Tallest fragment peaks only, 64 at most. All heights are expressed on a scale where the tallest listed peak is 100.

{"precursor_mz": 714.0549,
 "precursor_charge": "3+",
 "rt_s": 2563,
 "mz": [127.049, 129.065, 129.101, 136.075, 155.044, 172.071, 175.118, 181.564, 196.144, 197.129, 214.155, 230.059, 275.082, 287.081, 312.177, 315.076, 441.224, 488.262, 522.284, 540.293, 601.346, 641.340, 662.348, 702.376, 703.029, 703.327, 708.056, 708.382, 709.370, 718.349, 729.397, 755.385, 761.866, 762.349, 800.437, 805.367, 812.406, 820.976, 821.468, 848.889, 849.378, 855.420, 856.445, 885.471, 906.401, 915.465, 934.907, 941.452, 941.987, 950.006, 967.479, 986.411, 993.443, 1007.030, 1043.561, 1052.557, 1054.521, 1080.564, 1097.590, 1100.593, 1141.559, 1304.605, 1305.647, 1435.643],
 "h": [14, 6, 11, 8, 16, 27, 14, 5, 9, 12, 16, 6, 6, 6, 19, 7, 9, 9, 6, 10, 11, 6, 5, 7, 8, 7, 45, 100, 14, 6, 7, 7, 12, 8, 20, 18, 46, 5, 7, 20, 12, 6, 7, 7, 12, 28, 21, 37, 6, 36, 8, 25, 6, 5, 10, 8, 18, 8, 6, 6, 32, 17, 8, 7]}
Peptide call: QIEELRSQIKDAQLQNAR, 99%
Molecular formula: C89H154N30O31; Theoretical neutral mass: 2139.1396 Da; Matched intensity: 40%; Cleavages seen: 11 of 17; Protein's organism: Homo sapiens; Order not shown by the fragments: Q1-I2, L5-S7, Q8-I9, Q15-A17
Assigned peaks:
175.12 → y1
214.16 → a2
488.26 → y4
522.28 → y9^2+
540.29 → b9-H2O^2+
601.35 → y5
662.35 → b11-NH3^2+
708.06 → precursor-H2O^3+
708.38 → precursor-NH3^3+
729.40 → y6
800.44 → y7
820.98 → y14^2+
856.45 → b7
885.47 → y15^2+
915.47 → y8
950.01 → y16^2+
967.48 → b8-NH3
1043.56 → y9
1080.56 → b9-NH3
1097.59 → b9

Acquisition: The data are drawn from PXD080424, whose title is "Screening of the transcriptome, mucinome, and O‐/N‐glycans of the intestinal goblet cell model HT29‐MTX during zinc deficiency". Source species: Homo sapiens. The protein sample was treated with trypsin for digestion. The measurements used Orbitrap Eclipse as the mass spectrometer and HCD for fragmentation.